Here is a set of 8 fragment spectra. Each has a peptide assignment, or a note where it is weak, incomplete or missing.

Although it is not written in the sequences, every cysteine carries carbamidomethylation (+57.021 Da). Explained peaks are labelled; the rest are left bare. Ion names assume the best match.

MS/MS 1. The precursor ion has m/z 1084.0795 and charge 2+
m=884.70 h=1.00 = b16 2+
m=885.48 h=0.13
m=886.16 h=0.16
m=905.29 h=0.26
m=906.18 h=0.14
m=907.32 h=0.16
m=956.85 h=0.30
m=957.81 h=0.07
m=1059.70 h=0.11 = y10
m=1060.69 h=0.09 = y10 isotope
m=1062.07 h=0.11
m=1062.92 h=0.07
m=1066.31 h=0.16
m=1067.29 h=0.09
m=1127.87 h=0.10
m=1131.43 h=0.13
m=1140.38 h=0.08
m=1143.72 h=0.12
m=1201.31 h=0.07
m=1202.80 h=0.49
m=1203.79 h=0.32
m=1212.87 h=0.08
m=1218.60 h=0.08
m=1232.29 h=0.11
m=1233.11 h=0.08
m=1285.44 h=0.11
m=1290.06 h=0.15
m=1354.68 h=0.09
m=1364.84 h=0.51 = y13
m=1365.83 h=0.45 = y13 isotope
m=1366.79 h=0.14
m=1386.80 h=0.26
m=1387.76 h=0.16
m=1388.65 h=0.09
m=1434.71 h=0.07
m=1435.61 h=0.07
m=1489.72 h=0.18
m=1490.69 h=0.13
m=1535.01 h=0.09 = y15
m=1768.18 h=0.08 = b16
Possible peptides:
1. LNLYEGLPHAFLNAITPAGR (prob. 60%)

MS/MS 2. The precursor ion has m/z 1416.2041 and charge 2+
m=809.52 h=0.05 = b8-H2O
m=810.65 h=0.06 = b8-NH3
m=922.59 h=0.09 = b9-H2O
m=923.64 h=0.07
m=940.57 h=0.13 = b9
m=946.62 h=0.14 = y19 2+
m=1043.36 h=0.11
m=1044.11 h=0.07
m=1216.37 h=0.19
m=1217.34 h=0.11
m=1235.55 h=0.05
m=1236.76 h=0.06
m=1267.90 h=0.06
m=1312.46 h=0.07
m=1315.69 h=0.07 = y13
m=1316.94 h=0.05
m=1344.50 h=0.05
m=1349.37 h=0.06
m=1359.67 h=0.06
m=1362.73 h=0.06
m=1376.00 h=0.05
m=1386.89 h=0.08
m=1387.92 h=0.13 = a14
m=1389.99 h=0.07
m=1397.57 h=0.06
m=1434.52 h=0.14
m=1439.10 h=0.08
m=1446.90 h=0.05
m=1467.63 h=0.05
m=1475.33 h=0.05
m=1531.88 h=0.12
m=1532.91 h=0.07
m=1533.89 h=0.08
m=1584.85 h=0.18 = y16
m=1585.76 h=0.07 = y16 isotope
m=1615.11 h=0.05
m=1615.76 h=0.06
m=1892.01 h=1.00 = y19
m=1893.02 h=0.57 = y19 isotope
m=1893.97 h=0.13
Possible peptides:
1. QALTGVAWLPPLPATPAEGAADEAEEAR (prob. 60%)

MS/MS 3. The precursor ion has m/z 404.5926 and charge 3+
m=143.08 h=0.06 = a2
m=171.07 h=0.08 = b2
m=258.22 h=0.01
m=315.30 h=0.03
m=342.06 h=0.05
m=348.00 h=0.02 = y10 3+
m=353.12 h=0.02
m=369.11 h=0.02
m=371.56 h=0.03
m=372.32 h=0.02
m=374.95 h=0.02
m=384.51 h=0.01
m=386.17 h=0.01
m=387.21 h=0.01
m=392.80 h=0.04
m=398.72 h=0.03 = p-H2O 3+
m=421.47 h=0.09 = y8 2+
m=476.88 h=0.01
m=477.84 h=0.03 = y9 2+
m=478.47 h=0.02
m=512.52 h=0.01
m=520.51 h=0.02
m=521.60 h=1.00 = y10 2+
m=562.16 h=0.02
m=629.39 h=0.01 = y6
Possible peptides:
1. AVSLVLPSLKGK (prob. 90%)

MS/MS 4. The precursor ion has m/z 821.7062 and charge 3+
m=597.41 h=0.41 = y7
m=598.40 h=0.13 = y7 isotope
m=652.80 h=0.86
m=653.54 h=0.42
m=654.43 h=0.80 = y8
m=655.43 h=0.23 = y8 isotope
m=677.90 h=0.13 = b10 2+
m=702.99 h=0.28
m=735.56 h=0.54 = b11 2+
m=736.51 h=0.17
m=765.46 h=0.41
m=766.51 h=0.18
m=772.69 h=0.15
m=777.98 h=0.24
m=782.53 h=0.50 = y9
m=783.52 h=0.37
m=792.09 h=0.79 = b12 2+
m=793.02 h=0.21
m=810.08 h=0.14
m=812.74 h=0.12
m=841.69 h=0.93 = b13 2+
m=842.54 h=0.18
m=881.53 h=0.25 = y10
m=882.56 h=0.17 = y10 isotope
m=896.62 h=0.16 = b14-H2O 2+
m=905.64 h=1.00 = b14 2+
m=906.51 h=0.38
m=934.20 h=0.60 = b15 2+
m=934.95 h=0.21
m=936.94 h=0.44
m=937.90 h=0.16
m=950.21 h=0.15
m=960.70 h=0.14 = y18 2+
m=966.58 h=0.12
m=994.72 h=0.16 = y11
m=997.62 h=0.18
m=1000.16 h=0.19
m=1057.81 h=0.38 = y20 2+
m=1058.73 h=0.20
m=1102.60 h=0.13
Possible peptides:
1. YWGHTMYHYDDLVQGPPAAGGK (prob. 90%)

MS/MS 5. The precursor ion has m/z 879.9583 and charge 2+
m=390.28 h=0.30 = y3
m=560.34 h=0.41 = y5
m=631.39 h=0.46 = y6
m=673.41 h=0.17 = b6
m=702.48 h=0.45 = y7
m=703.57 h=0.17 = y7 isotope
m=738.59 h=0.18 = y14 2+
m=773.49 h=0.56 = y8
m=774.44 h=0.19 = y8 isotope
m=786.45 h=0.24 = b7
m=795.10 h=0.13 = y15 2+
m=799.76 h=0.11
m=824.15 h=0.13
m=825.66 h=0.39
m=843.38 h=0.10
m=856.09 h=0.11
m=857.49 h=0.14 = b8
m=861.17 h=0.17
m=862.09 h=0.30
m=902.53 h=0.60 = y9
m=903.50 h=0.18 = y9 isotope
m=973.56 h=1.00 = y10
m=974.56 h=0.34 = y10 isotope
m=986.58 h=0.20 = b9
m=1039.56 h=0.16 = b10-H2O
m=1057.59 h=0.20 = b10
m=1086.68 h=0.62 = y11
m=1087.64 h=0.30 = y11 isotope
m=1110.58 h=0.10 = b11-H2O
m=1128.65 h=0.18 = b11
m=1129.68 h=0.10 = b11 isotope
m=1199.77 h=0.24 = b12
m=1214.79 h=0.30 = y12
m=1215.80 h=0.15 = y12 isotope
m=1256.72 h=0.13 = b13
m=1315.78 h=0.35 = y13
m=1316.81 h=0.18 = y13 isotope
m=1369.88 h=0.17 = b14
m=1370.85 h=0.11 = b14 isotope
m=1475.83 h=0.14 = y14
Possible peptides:
1. LGICTQLAEAAAGLGWK (prob. 99%)

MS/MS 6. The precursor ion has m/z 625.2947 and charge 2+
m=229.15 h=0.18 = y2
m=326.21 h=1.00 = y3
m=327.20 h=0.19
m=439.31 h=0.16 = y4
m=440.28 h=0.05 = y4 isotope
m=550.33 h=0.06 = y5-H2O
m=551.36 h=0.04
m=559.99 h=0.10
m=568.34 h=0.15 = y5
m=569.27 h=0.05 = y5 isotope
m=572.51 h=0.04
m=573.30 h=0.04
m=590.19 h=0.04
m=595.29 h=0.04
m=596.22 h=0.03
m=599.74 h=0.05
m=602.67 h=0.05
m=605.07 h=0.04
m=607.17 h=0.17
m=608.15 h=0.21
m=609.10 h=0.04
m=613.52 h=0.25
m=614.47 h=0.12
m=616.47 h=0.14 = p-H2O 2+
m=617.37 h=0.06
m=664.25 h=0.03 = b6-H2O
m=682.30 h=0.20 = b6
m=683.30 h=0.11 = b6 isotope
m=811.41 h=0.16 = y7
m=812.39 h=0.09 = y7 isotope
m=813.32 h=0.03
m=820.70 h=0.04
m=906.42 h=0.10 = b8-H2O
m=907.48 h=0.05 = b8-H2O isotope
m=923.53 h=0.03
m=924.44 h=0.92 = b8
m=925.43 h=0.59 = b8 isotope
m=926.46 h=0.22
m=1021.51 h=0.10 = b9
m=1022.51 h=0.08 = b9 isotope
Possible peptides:
1. YGMSGWELPPL (prob. 99%)

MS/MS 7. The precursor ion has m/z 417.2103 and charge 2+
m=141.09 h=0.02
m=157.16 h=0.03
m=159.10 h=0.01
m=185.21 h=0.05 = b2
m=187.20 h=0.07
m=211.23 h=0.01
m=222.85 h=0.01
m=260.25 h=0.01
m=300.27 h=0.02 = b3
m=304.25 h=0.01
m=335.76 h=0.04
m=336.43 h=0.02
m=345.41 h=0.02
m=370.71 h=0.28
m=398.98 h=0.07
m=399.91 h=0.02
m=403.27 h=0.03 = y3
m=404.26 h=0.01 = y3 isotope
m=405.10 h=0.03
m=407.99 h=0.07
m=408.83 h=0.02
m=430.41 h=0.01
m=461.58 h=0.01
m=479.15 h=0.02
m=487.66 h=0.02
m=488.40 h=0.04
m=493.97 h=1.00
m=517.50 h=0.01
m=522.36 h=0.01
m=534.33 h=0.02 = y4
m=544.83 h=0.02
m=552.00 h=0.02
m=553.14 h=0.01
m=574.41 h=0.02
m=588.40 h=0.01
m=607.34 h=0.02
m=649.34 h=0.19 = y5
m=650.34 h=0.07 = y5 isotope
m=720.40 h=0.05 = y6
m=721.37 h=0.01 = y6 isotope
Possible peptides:
1. IADMVER (prob. 99%)

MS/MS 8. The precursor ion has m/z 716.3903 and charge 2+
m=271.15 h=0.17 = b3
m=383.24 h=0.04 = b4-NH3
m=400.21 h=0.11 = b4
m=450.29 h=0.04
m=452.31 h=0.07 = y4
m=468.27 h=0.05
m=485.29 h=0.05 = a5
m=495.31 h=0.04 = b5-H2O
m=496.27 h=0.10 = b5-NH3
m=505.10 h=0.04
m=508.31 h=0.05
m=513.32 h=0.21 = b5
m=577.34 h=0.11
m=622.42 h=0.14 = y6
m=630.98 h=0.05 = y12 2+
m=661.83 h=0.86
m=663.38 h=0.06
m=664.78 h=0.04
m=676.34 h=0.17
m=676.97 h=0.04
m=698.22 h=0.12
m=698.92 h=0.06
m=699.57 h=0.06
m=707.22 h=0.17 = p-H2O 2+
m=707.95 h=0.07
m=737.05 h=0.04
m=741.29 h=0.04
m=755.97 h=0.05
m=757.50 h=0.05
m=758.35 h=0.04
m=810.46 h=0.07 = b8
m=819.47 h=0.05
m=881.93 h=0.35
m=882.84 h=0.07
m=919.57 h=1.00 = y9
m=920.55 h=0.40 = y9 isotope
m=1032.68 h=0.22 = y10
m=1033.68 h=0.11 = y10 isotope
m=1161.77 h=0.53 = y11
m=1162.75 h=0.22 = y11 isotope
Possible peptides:
1. NGVELPTVGLGTFK (prob. 90%)

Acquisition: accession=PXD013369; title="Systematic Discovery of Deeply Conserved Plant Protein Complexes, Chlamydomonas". The sample originates from Chlamydomonas reinhardtii. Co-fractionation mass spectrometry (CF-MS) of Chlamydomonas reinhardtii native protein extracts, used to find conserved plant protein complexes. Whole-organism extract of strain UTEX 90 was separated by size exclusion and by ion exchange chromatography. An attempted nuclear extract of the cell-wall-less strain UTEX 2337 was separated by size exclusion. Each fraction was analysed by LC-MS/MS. Conditions of this sample: run type: fraction series; strain: UTEX 2337 (cell wall-less); material: whole cells; extract: nuclear extract (CelLytic PN kit); method: size exclusion fractionation (BioSep-SEC-s4000), Orbitrap Fusion; fraction: 34. The digestion used trypsin. Fragment masses are of low resolution, good to about 0.5 m/z.